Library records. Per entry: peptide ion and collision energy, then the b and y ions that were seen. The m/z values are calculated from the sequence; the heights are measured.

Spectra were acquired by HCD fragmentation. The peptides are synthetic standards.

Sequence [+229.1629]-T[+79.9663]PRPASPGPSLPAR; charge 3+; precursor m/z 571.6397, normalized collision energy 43
172.11|10 [y3++]
175.12|999 [y1]
246.16|20 [y2]
320.69|160 [y6++]
332.67|240 [b3++]
343.21|390 [y3]
397.73|130 [y8++]
411.18|410 [b1]
441.25|30 [y9++]
456.29|130 [y4]
460.23|10 [b6++]
537.27|50 [b8++]
543.32|170 [y5]
585.80|20 [b9++]
603.34|20 [y12++]
629.31|60 [b10++]
640.38|250 [y6]
651.87|599 [y13++]
697.40|360 [y7]
794.45|460 [y8]
881.48|90 [y9]
952.52|40 [y10]
1049.57|619 [y11]

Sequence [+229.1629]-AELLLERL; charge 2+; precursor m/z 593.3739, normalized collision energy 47
132.10|50 [y1]
288.20|270 [y2]
301.21|250 [b1]
417.25|110 [y3]
430.25|909 [b2]
530.33|120 [y4]
543.33|999 [b3]
643.41|150 [y5]
656.42|609 [b4]
756.50|60 [y6]
769.50|110 [b5]
885.54|20 [y7]
898.54|60 [b6]

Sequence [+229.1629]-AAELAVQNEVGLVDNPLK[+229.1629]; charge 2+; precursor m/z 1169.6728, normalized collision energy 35
301.21|200 [b1]
372.24|180 [b2]
376.28|509 [y1]
489.36|50 [y2]
501.29|669 [b3]
586.41|839 [y3]
614.37|599 [b4]
685.41|999 [b5]
700.46|869 [y4]
784.48|669 [b6]
815.48|310 [y5]
912.54|350 [b7]
914.55|230 [y6]
1026.58|190 [b8]
1084.66|460 [y8]
1155.62|370 [b9]
1183.72|170 [y9]
1254.69|260 [b10]
1311.71|160 [b11]
1312.77|140 [y10]
1424.79|140 [b12]
1426.81|170 [y11]
1523.86|80 [b13]
1554.87|150 [y12]
1638.89|150 [b14]
1653.94|100 [y13]
1724.97|80 [y14]
1752.93|70 [b15]
1838.06|40 [y15]
1963.07|20 [b17]

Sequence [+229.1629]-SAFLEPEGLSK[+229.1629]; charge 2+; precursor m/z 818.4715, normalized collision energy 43
317.20|509 [b1]
376.28|260 [y1]
388.24|869 [b2]
463.31|340 [y2]
535.31|999 [b3]
576.39|60 [y3]
633.41|250 [y4]
648.39|390 [b4]
762.46|70 [y5]
777.43|320 [b5]
859.51|400 [y6]
874.49|20 [b6]
988.55|40 [y7]
1003.53|20 [b7]
1060.55|20 [b8]
1101.64|20 [y8]
1248.70|10 [y9]

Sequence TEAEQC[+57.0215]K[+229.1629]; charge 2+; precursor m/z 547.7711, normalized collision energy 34
231.10|799 [b2]
302.13|330 [b3]
376.28|629 [y1]
431.18|60 [b4]
536.31|999 [y2]
664.36|599 [y3]
793.41|360 [y4]
864.44|400 [y5]

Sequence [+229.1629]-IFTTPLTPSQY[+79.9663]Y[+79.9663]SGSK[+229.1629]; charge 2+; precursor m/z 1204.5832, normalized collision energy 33
343.25|599 [b1]
376.28|320 [y1]
463.31|70 [y2]
490.32|350 [b2]
520.33|70 [y3]
591.37|500 [b3]
607.36|100 [y4]
692.42|999 [b4]
703.29|60 [y9++]
850.39|130 [y5]
858.88|60 [y12++]
902.55|270 [b6]
1003.60|500 [b7]
1405.56|400 [y9]
1716.75|190 [y12]

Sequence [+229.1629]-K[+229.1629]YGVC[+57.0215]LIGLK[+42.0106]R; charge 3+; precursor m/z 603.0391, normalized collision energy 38
175.12|669 [y1]
294.22|240 [b1++]
345.22|60 [y2]
375.75|140 [b2++]
404.26|529 [b3++]
453.79|999 [b4++]
458.31|40 [y3]
515.33|380 [y4]
533.81|509 [b5++]
587.43|120 [b1]
590.35|330 [b6++]
628.41|270 [y5]
646.89|110 [b7++]
675.40|220 [b8++]
731.95|30 [b9++]
741.50|190 [y6]
807.51|60 [b3]
817.00|40 [b10++]
901.53|140 [y7]
906.58|110 [b4]
1057.62|40 [y9]
1066.61|20 [b5]
1179.70|20 [b6]
1220.68|50 [y10]

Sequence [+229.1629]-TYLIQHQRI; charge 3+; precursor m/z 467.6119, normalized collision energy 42
277.16|50 [y4++]
288.20|60 [y2]
331.22|460 [b1]
416.26|150 [y3]
493.29|60 [b6++]
494.28|999 [b2]
553.32|220 [y4]
607.37|500 [b3]
681.38|180 [y5]
720.45|60 [b4]
794.46|30 [y6]